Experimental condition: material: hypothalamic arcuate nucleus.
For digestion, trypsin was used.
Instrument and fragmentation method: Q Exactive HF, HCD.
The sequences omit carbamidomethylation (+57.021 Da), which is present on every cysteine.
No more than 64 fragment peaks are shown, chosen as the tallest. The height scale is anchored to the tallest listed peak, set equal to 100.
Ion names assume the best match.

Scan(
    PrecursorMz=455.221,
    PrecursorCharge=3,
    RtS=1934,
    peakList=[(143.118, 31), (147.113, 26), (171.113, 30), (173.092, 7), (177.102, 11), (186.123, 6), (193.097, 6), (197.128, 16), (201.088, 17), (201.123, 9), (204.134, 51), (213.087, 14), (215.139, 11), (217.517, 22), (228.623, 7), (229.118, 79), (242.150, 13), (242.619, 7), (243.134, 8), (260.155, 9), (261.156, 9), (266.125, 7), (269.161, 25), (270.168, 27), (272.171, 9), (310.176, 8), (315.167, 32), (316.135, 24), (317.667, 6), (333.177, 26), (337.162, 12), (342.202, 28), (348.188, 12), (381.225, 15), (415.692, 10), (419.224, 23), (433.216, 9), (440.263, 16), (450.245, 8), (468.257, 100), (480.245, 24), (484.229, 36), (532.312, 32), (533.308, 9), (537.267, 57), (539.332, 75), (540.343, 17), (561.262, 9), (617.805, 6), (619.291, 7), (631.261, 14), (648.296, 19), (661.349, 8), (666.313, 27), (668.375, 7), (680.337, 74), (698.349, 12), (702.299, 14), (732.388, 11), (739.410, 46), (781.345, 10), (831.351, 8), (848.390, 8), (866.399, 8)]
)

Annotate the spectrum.
147.113 = y1 +K, 204.134 = y2 +G, 333.177 = y3 +E, 480.245 = y4 +F, 537.267 = y5 +G, 666.313 = y6 +E, 561.262 = y10^2, 617.805 = y11^2 +L, 243.134 = b2 +EL, 698.349 = b6, 186.123 = y2-18, 315.167 = y3-18, 648.296 = y6-18, 381.225 = b3-18, 468.257 = b4-18, 680.337 = b6-18, 866.399 = b8-18, 215.139 = a2

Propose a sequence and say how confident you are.
ELRSPDEGFEGK
Match confidence: almost certain, 99%
Likely co-fragmented peptide: AVAEPAVPR (2+), giving 171.113 = b2, 242.150 = b3, 272.171 = y2, 539.332 = y5, 668.375 = y6, 739.410 = y7